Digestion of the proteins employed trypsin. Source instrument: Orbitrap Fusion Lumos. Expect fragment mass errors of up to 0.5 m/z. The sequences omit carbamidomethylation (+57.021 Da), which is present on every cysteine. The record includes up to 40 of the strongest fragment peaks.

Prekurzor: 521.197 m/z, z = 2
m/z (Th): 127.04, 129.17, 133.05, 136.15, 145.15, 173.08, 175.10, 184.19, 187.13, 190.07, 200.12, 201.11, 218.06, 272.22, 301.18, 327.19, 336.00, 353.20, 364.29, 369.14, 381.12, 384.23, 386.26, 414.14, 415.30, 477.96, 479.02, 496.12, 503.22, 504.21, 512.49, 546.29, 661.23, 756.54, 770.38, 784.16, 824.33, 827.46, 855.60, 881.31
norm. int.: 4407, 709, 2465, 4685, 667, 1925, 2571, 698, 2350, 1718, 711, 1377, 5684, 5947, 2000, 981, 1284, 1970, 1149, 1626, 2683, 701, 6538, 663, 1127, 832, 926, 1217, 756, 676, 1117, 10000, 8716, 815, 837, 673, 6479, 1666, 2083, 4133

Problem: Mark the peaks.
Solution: a1 (133.05); Y immonium (136.15); y1 (175.10); a2 (190.07); b2-H2O (200.12); b2 (218.06); a3 (353.20); y3-NH3 (369.14); b3 (381.12); y3 (386.26); b4 (496.12); precursor-H2O++ (512.49); y4 (546.29); y5 (661.23); y6 (824.33); y7 (881.31)

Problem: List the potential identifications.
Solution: CGYDCPNR (99%)